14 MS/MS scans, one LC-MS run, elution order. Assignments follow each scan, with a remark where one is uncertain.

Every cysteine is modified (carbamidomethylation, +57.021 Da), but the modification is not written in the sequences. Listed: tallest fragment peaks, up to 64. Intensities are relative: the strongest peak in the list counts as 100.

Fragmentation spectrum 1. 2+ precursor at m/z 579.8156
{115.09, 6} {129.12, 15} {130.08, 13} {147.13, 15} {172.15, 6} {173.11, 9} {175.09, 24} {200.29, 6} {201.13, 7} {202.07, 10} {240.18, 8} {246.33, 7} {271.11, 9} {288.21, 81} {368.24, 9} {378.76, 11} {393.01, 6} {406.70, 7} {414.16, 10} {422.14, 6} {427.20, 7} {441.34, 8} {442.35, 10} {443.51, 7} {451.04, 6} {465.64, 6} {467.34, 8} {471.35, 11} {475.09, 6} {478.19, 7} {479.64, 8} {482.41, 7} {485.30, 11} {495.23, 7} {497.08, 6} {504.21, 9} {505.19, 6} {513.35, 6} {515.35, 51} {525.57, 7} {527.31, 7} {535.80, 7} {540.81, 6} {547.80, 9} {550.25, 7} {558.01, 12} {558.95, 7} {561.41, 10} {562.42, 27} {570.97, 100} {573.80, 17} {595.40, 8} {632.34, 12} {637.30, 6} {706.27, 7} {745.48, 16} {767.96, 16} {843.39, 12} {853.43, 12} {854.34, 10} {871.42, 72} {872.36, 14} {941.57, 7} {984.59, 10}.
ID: [Acetyl]-SSADIQARLR
Certainty: 0.50
Other possibilities: EADTRNALIR (confidence 0.15); another sequence or form (confidence 0.35)
Fragment assignments (first sequence): b1 130.08, y1 175.09, y2-NH3 or b3-NH3 271.11, y2 288.21, y6^2+ 378.76, y4 515.35, p-H2O^2+ 570.97, a8 843.39, b8-H2O 853.43, b8 or y7 871.42, b9 984.59

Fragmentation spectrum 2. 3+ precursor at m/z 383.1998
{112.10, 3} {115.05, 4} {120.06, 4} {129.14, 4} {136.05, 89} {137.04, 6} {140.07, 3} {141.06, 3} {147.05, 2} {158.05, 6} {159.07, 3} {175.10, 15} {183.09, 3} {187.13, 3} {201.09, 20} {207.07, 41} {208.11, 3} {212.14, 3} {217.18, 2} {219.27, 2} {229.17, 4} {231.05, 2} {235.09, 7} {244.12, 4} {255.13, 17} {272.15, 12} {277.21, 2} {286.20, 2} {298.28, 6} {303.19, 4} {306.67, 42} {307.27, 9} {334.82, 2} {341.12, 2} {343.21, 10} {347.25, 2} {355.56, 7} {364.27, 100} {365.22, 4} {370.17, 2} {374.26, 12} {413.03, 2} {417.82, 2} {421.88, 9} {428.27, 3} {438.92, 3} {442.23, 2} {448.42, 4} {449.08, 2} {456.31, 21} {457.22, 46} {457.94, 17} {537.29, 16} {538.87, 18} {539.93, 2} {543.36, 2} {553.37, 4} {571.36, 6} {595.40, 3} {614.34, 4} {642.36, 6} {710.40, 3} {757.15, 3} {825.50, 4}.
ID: AYADDRLAPR
Certainty: 0.99
Fragment assignments: immonium Y 136.05, y1-NH3 158.05, y1 175.10, a2 207.07, b2 235.09, y2-NH3 255.13, y2 272.15, y5^2+ 306.67, y3 343.21, y6^2+ 364.27, y7^2+ 421.88, y4 456.31, y8^2+ 457.22, y9^2+ 538.87, y5-NH3 595.40, y6-NH3 710.40

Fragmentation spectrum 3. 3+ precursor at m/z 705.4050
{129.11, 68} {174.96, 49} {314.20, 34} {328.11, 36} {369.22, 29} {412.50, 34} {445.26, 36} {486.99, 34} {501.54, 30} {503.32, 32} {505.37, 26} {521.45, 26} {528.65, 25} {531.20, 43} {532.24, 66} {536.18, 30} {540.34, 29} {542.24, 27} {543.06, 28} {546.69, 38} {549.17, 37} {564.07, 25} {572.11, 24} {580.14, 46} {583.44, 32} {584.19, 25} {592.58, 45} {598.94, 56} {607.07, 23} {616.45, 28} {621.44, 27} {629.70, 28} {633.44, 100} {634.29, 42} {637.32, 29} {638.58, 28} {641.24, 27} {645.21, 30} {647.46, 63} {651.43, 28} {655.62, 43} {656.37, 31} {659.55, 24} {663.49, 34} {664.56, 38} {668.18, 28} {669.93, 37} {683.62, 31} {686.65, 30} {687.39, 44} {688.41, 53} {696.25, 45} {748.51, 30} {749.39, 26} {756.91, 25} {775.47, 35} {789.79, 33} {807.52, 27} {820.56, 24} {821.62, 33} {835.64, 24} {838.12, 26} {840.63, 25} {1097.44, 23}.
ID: no reliable match

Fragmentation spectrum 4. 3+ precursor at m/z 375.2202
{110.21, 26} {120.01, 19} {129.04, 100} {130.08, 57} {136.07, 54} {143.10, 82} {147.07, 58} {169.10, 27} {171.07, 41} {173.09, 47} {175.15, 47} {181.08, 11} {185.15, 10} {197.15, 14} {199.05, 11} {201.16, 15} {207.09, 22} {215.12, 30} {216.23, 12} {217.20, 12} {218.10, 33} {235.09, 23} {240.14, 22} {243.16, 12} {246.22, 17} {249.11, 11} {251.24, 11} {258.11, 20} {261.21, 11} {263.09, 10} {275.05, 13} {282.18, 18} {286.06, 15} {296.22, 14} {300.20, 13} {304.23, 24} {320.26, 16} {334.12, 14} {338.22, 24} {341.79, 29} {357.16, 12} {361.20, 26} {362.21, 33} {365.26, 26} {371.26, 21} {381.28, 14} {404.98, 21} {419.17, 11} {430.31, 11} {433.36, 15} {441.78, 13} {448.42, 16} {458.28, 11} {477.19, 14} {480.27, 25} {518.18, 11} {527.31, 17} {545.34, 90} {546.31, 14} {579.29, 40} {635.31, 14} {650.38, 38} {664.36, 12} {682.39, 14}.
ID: AGLSLHPTTVK
Certainty: 0.75
Other possibilities: another sequence or form (confidence 0.25)
Fragment assignments: immonium H 110.21, b2 129.04, y1 147.07, y2 246.22, y6^2+ 341.79, y8^2+ 441.78, y4 448.42, y5 545.34, y5 isotope 546.31, b6 579.29, y6 682.39

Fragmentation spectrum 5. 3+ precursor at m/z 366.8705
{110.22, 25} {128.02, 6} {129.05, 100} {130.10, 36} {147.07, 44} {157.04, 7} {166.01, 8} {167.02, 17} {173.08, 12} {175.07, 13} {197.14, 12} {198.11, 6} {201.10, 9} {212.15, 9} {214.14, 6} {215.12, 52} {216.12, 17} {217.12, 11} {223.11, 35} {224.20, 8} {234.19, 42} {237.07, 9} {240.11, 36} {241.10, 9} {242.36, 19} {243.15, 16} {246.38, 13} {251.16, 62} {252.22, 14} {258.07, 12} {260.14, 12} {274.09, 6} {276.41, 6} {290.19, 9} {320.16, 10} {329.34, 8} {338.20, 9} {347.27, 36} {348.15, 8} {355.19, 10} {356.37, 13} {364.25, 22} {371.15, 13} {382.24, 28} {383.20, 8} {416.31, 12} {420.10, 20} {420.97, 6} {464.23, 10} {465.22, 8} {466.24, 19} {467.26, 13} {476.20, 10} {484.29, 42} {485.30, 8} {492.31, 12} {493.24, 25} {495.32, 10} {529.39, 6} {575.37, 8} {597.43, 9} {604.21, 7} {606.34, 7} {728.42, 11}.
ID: LEQMIHLSK
Certainty: 0.99
Fragment assignments: immonium H 110.22, y1-H2O 129.05, y1 147.07, a2 215.12, y2 234.19, y3 347.27, b3 371.15, y4 484.29, y4 isotope 485.30, y8^2+ 493.24, y5 597.43, y6 728.42

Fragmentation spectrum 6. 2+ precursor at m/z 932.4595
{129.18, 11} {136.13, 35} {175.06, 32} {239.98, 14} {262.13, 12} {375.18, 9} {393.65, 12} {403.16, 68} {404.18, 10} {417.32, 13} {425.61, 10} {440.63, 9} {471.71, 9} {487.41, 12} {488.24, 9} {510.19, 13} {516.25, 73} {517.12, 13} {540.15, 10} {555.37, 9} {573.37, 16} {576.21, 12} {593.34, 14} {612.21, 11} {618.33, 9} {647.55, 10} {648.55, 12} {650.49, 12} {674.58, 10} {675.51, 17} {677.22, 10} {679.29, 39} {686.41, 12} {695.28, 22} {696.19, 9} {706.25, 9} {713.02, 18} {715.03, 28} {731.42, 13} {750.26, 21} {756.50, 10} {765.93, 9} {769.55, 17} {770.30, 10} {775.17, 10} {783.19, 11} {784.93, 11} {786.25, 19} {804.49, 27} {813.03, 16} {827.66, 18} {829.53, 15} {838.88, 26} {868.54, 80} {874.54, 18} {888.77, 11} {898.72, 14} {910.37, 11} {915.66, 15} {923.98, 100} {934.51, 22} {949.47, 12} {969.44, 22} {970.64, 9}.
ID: [Gln->pyro-Glu]-QQYLYAQAENQNVRR
Certainty: 0.90
Fragment assignments: immonium Y 136.13, y1 175.06, b2 239.98, a3 375.18, b3 403.16, b3 isotope 404.18, b4 516.25, b4 isotope 517.12, y10^2+ 593.34, b5 679.29, y12^2+ 731.42, b6 750.26, y6 786.25, y13^2+ 813.03, b8 949.47, y8-NH3 969.44, y8-NH3 isotope 970.64

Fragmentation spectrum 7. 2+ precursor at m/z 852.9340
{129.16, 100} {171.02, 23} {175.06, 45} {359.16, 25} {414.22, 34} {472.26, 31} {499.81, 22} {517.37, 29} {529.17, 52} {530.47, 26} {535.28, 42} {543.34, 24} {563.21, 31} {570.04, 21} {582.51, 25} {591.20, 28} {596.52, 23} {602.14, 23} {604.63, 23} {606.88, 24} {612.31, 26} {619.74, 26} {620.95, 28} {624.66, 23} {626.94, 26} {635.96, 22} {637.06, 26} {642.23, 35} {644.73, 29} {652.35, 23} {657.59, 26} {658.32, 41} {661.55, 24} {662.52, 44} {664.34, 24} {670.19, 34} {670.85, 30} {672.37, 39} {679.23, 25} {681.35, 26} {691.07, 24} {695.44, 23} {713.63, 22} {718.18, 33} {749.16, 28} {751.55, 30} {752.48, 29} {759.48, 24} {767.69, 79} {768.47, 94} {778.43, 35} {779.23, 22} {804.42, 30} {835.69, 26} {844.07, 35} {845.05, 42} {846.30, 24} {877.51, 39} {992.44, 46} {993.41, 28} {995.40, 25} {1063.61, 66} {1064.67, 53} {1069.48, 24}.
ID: AVKDDIADVCQTTIR
Certainty: 0.98
Fragment assignments: b2 171.02, y1 175.06, b4 414.22, b5 529.17, b6 642.23, b7-H2O 695.44, y6 778.43, y6 isotope 779.23, p-H2O^2+ 844.07, y7 877.51, y8 992.44, y8 isotope 993.41, y9 1063.61, y9 isotope 1064.67, b10-H2O 1069.48

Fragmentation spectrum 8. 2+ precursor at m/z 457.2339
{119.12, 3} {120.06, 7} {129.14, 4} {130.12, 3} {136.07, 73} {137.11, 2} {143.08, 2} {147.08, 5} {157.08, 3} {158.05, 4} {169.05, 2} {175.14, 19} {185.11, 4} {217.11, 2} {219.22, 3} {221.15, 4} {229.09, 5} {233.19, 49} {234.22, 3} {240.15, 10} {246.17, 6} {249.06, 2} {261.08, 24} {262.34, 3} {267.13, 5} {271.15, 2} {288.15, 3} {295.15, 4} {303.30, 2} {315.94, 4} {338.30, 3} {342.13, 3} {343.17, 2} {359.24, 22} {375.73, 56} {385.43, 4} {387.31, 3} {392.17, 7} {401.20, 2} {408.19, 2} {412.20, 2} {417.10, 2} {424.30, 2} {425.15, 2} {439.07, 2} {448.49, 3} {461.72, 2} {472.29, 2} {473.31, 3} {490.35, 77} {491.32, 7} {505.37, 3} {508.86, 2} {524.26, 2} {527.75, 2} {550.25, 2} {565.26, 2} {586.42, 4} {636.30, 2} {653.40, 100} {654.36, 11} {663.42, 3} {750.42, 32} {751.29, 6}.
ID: YPYMLAR
Certainty: 0.95
Fragment assignments: y1-H2O 157.08, y1 175.14, a2 233.19, y2 246.17, b2 261.08, y3 359.24, y6^2+ 375.73, y4-H2O 472.29, y4-NH3 473.31, y4 490.35, y4 isotope 491.32, y5-NH3 636.30, y5 653.40, y5 isotope 654.36, y6 750.42, y6 isotope 751.29

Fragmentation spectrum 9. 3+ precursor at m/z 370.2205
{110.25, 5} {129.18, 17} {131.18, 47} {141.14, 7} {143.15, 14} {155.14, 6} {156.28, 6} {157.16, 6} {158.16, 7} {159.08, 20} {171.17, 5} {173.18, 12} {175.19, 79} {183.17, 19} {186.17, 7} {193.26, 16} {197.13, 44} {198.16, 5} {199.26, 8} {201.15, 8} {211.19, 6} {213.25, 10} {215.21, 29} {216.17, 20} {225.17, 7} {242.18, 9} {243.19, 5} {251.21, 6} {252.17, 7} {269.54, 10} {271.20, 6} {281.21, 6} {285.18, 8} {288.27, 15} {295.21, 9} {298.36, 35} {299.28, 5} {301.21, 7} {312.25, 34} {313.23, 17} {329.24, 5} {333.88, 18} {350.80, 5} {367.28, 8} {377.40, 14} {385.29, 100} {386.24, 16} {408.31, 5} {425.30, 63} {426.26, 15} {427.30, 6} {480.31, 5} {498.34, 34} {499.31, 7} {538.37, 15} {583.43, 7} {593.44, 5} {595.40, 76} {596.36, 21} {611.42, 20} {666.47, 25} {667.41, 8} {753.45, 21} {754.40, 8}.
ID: ELLSAGLLHR
Certainty: 0.98
Fragment assignments: immonium H 110.25, y1-NH3 158.16, y1 175.19, a2 215.21, b2-H2O 225.17, y2-NH3 295.21, y5^2+ 298.36, y2 312.25, y6^2+ or b7-H2O^2+ 333.88, y7^2+ 377.40, y3-NH3 408.31, y3 425.30, y3 isotope 426.26, y4 538.37, y5 595.40, y5 isotope 596.36, y6 666.47, y6 isotope 667.41, y7 753.45, y7 isotope 754.40

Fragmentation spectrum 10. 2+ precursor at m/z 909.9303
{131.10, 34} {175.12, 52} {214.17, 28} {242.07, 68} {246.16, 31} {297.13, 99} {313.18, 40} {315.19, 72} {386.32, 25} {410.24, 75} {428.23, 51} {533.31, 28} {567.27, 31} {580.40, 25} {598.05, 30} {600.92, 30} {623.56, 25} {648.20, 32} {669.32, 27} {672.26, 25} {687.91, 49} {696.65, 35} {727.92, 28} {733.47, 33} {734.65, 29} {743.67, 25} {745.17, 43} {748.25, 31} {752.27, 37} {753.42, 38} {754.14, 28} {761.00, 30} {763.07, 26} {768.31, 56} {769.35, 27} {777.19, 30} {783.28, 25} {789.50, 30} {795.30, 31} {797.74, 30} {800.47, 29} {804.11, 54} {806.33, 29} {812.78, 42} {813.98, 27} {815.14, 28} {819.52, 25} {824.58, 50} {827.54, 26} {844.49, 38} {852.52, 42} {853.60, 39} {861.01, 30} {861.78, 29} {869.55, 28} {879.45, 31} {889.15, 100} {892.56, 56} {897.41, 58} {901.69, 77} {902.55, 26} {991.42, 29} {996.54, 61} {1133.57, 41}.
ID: unidentified

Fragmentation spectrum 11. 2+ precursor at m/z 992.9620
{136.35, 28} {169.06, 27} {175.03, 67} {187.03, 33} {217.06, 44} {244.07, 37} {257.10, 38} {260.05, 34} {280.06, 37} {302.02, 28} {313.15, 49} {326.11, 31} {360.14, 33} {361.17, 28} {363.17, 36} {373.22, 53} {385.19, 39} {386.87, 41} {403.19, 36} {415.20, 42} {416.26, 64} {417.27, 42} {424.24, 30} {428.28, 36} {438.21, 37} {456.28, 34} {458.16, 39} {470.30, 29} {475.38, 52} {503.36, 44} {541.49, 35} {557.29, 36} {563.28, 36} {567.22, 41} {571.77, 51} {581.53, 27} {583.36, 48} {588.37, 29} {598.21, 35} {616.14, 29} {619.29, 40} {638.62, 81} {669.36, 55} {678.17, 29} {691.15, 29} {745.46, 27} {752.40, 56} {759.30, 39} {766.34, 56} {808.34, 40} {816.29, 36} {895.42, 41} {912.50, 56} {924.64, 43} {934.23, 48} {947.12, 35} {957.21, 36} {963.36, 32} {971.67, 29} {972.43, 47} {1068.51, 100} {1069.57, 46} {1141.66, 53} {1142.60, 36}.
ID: VGVSDGSIEPYDFTDIDR
Certainty: 0.85
Other possibilities: another sequence or form (confidence 0.15)
Fragment assignments: immonium Y 136.35, y1 175.03, y3 403.19, b5 458.16, y5 619.29, y6 766.34, y9 1141.66, y9 isotope 1142.60

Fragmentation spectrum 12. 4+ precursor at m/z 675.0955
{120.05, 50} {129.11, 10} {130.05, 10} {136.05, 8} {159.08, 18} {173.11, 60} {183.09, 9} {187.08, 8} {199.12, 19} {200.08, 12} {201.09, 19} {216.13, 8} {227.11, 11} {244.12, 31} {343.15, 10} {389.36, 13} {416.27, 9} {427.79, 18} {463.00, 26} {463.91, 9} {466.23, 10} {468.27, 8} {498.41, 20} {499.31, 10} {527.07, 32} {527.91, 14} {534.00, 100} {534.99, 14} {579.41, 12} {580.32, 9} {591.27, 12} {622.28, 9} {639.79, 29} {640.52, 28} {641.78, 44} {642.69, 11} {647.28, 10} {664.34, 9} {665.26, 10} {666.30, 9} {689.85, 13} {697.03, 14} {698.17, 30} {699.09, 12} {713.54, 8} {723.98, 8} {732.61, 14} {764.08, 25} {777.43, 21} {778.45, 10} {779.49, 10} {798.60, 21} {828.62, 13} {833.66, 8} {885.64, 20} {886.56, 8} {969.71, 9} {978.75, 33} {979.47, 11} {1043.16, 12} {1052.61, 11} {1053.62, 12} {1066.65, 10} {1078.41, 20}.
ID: TVGWVAQWNEMITDPDQKIGRPR
Certainty: 0.99
Fragment assignments: immonium W 159.08, a2 173.11, b2-H2O 183.09, b2 201.09, y7^2+ 427.79, y12^3+ 466.23, y4-NH3 468.27, y9^2+ 534.00, y11^2+ 641.78, y18-NH3^3+ 713.54, y13^2+ 764.08, y14^2+ 828.62, y15^2+ 885.64, y8 or y16-H2O^2+ 969.71, y16^2+ 978.75, y9 1066.65, y18^2+ 1078.41

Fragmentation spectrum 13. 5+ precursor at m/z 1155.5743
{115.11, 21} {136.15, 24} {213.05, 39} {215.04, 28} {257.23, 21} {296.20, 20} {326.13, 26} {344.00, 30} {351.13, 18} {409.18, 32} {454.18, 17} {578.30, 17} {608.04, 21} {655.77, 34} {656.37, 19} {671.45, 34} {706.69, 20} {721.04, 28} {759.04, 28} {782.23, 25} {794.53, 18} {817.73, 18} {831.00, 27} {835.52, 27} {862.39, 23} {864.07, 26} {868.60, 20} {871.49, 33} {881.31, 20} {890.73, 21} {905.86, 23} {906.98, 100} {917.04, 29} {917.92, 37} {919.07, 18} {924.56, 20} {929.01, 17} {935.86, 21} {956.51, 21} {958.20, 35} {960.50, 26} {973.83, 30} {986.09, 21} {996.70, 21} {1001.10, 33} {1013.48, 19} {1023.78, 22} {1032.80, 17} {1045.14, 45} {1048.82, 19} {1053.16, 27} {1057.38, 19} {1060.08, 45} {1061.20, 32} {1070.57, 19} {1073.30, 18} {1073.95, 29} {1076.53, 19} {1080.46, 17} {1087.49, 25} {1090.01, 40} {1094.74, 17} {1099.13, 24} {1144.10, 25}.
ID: unidentified

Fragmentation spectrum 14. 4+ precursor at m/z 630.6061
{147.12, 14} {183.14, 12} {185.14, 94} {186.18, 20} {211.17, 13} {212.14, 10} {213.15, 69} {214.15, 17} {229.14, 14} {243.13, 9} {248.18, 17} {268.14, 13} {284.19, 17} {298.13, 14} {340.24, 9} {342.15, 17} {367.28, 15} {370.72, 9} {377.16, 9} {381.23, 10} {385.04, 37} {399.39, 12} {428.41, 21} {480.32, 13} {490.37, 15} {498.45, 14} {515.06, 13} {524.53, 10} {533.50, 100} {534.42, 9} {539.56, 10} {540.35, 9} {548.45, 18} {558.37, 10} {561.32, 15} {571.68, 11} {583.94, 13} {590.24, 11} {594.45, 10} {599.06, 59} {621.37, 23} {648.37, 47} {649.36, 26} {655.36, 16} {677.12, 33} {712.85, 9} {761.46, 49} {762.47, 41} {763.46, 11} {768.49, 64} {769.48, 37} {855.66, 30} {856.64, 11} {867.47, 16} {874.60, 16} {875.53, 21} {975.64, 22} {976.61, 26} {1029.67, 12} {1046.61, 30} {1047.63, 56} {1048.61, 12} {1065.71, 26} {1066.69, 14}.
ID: KALDGTLPADISKITYTTPTAITK
Certainty: 0.45
Other possibilities: another sequence or form (confidence 0.55)
Fragment assignments: y1 147.12, b2-NH3 183.14, b5^2+ 243.13, y2 248.18, b4 428.41, y9^2+ 498.45, y5 533.50, y5 isotope 534.42, b11^2+ 548.45, y13^2+ or b14^2+ 712.85, b9 867.47, y20^2+ 1046.61

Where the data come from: Organisms in this study: Rhizobium sp. Leaf68 and Sphingomonas sp. Leaf257. The protein sample was treated with trypsin for digestion. Spectra were recorded on Orbitrap Fusion using HCD fragmentation. Fragments were measured at unit resolution, so match them within 0.5 m/z.